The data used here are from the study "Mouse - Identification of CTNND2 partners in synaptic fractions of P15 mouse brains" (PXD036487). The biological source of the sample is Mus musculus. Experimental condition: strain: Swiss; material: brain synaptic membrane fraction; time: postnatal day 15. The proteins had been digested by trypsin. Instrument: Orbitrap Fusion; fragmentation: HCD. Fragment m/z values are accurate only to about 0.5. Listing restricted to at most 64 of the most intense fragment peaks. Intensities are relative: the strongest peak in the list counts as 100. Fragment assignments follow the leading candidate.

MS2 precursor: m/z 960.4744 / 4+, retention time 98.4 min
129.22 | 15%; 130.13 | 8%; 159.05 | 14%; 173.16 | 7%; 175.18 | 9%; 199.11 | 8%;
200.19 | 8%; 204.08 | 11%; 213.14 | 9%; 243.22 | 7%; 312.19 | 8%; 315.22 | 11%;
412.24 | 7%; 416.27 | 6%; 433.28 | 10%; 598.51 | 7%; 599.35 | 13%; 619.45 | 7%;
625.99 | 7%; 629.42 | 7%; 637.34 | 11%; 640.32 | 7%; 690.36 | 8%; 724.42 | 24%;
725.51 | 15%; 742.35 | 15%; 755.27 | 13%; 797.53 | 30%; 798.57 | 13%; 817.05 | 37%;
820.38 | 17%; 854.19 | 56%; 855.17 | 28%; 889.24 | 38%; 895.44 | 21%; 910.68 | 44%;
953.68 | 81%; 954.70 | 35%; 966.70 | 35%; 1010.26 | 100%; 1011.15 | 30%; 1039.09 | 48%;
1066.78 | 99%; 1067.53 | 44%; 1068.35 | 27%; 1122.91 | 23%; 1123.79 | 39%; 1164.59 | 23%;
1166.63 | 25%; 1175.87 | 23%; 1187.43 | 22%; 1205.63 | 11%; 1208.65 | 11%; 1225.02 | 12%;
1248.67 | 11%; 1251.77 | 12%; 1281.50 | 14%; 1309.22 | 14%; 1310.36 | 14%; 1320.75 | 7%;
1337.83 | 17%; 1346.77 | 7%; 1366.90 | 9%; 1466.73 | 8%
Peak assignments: 433.28 (y4), 820.38 (y7 +SNW), 1164.59 (y11), 889.24 (y16²⁺), 953.68 (y17²⁺ +E), 1010.26 (y18²⁺ +L), 1066.78 (y19²⁺ +L), 1187.43 (y21²⁺ +QL), 1251.77 (y22²⁺ +E), 1039.09 (y28³⁺), 315.22 (b3 +AKD), 412.24 (b4 +P), 637.34 (b6 +PQ), 724.42 (b7 +S), 797.53 (b15²⁺), 854.19 (b16²⁺ +L), 910.68 (b17²⁺ +L), 966.70 (b18²⁺ +L), 1225.02 (b22²⁺), 817.05 (b22³⁺), 1281.50 (b23²⁺ +L), 1337.83 (b24²⁺ +L), 1466.73 (b27²⁺ +GEA), 129.22 (y1-H2O), 416.27 (y4-NH3), 159.05 (immonium W), 725.51 (b7 isotope)
Best match: AKDPPQSPPDSESEQLLLETERLLGEASSNWSQAK as its M+1 isotope (moderate, 80%); alternatively AKDPPQSPPDSESEQ(deam)LLLETERLLGEASSNWSQAK (very low, 5%)
Species: Mus musculus | Neutral mass: 3837.868 Da (M+1 peak)